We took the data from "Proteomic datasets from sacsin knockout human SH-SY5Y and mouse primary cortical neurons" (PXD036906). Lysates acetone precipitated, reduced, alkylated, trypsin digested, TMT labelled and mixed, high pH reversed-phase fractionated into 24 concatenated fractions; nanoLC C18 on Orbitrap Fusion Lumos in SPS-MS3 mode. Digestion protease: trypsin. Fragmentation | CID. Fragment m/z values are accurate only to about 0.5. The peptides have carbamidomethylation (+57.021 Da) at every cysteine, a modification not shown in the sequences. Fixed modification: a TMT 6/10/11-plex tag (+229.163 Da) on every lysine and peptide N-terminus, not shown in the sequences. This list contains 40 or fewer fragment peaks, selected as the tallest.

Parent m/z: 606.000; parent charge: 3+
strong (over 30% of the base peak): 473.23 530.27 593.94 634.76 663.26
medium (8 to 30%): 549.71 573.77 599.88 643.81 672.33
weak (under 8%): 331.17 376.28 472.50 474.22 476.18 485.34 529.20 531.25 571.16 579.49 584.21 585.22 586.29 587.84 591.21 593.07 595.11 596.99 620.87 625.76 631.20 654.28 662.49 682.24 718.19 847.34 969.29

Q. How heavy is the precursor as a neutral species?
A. The value is 1814.978 Da, the product of (m/z − 1.00728) and 3.

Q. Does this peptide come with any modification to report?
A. No, none to report.

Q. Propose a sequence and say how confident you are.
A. TPSAPQSAESTGPK - very high

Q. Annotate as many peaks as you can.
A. b_1 = 331.17 | y_2 = 473.23 | y_2 13C = 474.22 | b_8-H2O^2 = 476.18 | b_8^2 = 485.34 | y_3 = 530.27 | y_3 13C = 531.25 | b_9^2 = 549.71 | b_10-H2O^2 = 584.21 | b_4 = 586.29 | p-H2O^3 = 599.88 | y_4 = 631.20 | b_11-H2O^2 = 634.76 | b_11^2 = 643.81 | b_12-H2O^2 = 663.26 | b_12^2 = 672.33 | y_6 = 847.34

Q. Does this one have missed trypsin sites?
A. No missed sites.

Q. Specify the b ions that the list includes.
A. b1, b4, b8, b9, b11 and b12.

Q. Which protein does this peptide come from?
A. 480-kDa ankyrinG (Ank3, W6PPR4), residues 2127 to 2140.